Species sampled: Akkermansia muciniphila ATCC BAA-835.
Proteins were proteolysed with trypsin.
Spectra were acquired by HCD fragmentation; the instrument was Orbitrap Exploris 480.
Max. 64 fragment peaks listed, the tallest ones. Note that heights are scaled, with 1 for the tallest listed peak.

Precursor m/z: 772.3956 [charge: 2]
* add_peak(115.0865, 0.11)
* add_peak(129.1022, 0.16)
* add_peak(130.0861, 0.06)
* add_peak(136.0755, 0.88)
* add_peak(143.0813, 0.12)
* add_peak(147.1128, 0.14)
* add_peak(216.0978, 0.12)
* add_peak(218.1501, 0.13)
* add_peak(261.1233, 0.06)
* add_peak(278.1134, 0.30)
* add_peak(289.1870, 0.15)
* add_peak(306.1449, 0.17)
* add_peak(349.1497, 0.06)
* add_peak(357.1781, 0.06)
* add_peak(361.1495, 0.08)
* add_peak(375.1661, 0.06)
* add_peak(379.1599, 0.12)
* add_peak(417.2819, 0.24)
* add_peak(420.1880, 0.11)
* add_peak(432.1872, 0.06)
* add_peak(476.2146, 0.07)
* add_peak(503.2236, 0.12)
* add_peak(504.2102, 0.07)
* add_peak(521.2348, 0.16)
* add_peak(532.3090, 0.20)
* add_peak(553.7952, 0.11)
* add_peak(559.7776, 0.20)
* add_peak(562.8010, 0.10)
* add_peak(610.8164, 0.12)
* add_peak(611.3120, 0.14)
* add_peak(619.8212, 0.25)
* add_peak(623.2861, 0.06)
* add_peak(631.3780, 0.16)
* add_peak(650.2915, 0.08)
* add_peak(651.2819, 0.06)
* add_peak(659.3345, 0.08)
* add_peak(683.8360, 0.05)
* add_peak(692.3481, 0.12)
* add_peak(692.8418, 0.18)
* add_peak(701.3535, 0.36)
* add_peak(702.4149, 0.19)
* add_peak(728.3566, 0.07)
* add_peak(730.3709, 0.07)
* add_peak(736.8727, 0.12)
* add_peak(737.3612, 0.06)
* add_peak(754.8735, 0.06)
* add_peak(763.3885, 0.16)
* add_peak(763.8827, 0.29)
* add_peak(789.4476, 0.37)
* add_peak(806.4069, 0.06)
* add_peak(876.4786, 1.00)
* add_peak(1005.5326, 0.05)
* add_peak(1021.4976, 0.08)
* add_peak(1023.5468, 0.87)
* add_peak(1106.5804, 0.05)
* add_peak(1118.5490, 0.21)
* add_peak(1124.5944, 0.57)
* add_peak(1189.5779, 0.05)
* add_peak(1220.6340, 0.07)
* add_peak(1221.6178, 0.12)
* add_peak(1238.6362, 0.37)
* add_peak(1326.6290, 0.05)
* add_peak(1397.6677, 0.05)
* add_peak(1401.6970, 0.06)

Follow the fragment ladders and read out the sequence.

For precursor m/z 772.3956 and charge 2+: neutral mass 1542.777 Da.

y series (read from the C-terminus; start 19.018, water plus a proton):
y1 147.1128: +128.0950 = K
y2 218.1501: +71.0373 = A
y3 289.1870: +71.0369 = A
y4 417.2819: +128.0949 = K
y5 532.3090: +115.0271 = D
y6 631.3780: +99.0690 = V
y7 702.4149: +71.0369 = A
y8 789.4476: +87.0327 = S
y9 876.4786: +87.0310 = S
y10 1023.5468: +147.0682 = F
y11 1124.5944: +101.0476 = T
y12 1238.6362: +114.0418 = N
y13 1401.6970: +163.0608 = Y
Beyond the last y ion, up to the whole peptide (MH+): 142.09 = maybe A + A

b ladder, read from the N-terminal end, beginning with a proton (1.007):
b2 143.0813: +142.0740 = maybe A + A
b3 306.1449: +163.0636 = Y
b4 420.1880: +114.0431 = N
b5 521.2348: +101.0468 = T
b(n) 1326.6290: +805.3942 = a gap that this step does not resolve
b(n) 1397.6677: +71.0387 = A
End of the b ladder to MH+ - H2O: 128.11 = K

Sequence with mass gaps: [142.0740]YNTFSSAVDKAAK.

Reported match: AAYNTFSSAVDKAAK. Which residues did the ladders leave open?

- AA: calculated 142.074, observed 142.0740
Whole peptide: calculated 1542.768 Da, measured 1542.777.

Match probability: 99%
Peaks accounted for: 147.1128 y1, 218.1501 y2, 289.1870 y3, 417.2819 y4, 532.3090 y5, 631.3780 y6, 702.4149 y7, 789.4476 y8, 876.4786 y9, 1023.5468 y10, 1124.5944 y11, 562.8010 y11^2+, 1238.6362 y12, 619.8212 y12^2+, 1401.6970 y13, 701.3535 y13^2+, 736.8727 y14^2+, 143.0813 b2, 306.1449 b3, 420.1880 b4, 521.2348 b5, 1326.6290 b13, 1397.6677 b14, 129.1022 y1-18, 130.0861 y1-17, 1005.5326 y10-18, 1106.5804 y11-18, 553.7952 y11-18^2+, 1220.6340 y12-18, 1221.6178 y12-17, 610.8164 y12-18^2+, 611.3120 y12-17^2+, 692.3481 y13-18^2+, 692.8418 y13-17^2+, 728.3566 y14-17^2+, 503.2236 b5-18, 504.2102 b5-17, 650.2915 b6-18, 651.2819 b6-17, 115.0865 a2, 763.3885 prec-18^2+, 763.8827 prec-17^2+, 216.0978 internal NT, 278.1134 internal YN, 349.1497 internal AYN, 361.1495 internal YNT-18, 379.1599 internal YNT, 136.0755 immonium Y